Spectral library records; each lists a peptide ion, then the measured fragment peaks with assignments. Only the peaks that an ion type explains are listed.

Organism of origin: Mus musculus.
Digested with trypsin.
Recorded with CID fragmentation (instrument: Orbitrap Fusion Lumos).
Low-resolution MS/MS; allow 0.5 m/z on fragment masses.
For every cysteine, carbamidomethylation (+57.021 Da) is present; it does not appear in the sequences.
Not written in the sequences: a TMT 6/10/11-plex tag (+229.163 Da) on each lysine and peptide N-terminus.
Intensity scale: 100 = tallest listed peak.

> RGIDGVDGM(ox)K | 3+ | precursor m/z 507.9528
471.81	100% b7++
336.23	83% b4++
580.34	46% y3+
851.43	27% y6+
695.33	11% y4+
502.02	11% precursor-H2O+++
414.28	10% b6++
581.29	8% y3+ isotope
852.39	6% y6+ isotope
523.24	4% y2+
696.52	4% y4+ isotope
376.26	3% y1+
671.40	3% b4+
827.55	3% b6+
Est. probability: 99%